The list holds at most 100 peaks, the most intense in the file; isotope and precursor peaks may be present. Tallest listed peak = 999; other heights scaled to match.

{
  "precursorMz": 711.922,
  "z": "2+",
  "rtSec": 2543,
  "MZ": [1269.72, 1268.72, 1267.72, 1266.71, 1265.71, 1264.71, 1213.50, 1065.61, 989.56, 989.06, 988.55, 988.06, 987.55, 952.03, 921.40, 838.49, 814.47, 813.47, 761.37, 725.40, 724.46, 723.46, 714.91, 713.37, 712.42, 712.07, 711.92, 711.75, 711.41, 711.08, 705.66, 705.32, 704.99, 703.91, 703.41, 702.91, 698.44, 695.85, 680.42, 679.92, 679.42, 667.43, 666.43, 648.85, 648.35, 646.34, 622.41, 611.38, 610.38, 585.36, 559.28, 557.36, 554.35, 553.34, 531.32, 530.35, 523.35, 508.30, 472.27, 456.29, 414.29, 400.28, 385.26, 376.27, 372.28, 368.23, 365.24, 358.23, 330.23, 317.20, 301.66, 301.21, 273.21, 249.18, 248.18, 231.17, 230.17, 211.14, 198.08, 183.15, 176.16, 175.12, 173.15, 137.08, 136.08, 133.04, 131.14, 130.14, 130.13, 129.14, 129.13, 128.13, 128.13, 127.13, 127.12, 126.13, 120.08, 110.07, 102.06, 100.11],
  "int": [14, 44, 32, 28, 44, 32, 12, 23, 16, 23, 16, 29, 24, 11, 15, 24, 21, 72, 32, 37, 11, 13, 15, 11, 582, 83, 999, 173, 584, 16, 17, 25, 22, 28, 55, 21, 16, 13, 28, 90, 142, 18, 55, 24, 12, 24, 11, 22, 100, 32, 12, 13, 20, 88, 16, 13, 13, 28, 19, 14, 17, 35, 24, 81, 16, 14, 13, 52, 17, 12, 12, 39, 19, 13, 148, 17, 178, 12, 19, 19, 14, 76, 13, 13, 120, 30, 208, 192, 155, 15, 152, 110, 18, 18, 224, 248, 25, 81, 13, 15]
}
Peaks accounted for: 120.08 immonium F, 126.13 tag reporter, 127.12 tag reporter, 127.13 tag reporter, 128.13 tag reporter, 128.13 tag reporter, 129.13 tag reporter, 129.14 tag reporter, 130.13 tag reporter, 130.14 tag reporter, 131.14 tag reporter, 230.17 cleaved tag, 231.17 cleaved tag 13C, 330.23 a1, 358.23 b1, 376.27 y1, 472.27 b2, 523.35 y2, 557.36 a3, 585.36 b3, 610.38 y3, 611.38 y3 13C, 698.44 b4, 702.91 p-H2O^2, 703.41 p-NH3^2, 703.91 p-NH3^2 13C, 711.92 p^2, 712.42 p^2 13C, 725.40 y4, 813.47 b5, 814.47 b5 13C, 838.49 y5, 1065.61 y7
Possible peptides:
1) [TMT6plex]-QNLLDSFK[TMT6plex] | almost certain
Modified residues: a TMT 6/10/11-plex tag on the N-terminus and a TMT 6/10/11-plex tag on K8; Molecular formula: C59[13C]8H109N13[15N]2O18; Theoretical neutral mass: 1421.8284 Da; Backbone bonds with an ion: 7 of 7; Protein's organism: Oceanidesulfovibrio marinus; Neutral mass: 1421.829 Da; Order not fixed by the main ion series: none

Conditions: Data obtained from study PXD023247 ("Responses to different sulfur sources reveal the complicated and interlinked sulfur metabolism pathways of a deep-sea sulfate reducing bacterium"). Sample organism: Oceanidesulfovibrio marinus. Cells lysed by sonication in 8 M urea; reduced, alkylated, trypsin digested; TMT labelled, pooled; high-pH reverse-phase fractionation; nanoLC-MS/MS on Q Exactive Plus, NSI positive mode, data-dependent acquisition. Sample details: run type: fraction series; strain: CS1; material: cells. Proteolysis was carried out with trypsin. Mass spectrometer: Q Exactive Plus. Fragmentation method: HCD.